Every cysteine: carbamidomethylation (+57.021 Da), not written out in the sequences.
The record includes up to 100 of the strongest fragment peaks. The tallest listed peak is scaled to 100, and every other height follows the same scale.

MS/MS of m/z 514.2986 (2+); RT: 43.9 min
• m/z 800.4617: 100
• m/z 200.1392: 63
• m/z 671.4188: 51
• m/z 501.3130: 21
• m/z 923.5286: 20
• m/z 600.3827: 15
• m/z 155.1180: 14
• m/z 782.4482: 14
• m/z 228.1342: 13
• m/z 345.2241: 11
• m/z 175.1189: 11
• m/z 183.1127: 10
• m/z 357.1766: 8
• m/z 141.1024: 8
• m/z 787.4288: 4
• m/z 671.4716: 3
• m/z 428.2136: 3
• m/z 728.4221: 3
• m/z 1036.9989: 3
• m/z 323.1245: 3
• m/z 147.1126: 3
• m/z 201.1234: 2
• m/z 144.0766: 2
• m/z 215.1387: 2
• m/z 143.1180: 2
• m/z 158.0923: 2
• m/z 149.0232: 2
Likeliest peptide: NIEAVK(+27.99)GLR (good)
Molecular formula: C44H78N14O14 | Precursor error: +0.4 ppm | Share of listed intensity explained: 80% | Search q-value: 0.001 | Observed mass: 1026.583 Da | Order not shown by the fragments: N1-I2, G7-L8
Fragment annotation: 800.4617 is y7+ | 200.1392 is a2+ | 671.4188 is y6+ | 501.3130 is y4+ | 600.3827 is y5+ | 782.4482 is y7-H2O+ | 228.1342 is b2+ | 345.2241 is y3+ | 175.1189 is y1+ | 357.1766 is b3+ | 428.2136 is b4+ | 158.0923 is y1-NH3+

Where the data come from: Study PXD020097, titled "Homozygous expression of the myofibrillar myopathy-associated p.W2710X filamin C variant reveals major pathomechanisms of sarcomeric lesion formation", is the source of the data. Source organism: Mus musculus. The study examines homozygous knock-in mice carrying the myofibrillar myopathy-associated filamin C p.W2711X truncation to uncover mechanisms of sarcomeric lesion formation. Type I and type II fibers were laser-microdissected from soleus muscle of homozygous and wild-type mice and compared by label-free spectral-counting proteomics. The sample: material: soleus muscle fiber sarcoplasm, laser-microdissected; extract: tryptic digest. Proteolysis: trypsin. Source instrument: Q Exactive.